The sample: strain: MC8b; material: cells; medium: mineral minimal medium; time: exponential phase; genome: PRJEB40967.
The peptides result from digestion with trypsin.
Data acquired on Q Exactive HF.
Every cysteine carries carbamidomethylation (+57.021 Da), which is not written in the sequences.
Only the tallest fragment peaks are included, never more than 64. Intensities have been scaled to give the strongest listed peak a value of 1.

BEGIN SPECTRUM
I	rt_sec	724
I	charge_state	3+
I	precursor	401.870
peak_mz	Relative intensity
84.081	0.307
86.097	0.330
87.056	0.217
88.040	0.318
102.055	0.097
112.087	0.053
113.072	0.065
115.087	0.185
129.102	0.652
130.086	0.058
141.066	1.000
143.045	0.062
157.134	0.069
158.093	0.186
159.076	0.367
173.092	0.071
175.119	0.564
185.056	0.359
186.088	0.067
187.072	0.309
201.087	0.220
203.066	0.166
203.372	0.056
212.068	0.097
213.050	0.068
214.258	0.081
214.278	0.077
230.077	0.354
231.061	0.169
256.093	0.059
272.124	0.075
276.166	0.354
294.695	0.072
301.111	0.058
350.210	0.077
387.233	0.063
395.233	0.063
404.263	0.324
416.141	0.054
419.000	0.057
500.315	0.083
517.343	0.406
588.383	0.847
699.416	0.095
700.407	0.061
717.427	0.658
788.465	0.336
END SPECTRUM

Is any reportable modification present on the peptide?
The answer is no.

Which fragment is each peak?
y1 = 175.119, y2 = 276.166, y3 = 404.263, y4 = 517.343, y5 = 588.383, y5++ = 294.695, y6 = 717.427, y7 = 788.465, b2 = 187.072, b4 = 416.141, y1-NH3 = 158.093, y3-NH3 = 387.233, y4-NH3 = 500.315, y6-H2O = 699.416, y6-H2O++ = 350.210, a2 = 159.076, internal-AE-CO = 173.092, internal-NA = 186.088, internal-AE = 201.087, internal-DD-CO = 203.066, internal-DN = 230.077, internal-DD = 231.061, internal-AEA = 272.124, imm K-NH3 = 84.081, imm L/I = 86.097, imm N = 87.056, imm D = 88.040, imm E = 102.055, imm R-NH3 = 112.087

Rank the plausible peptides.
ADDNAEALKTR (confident, 99%)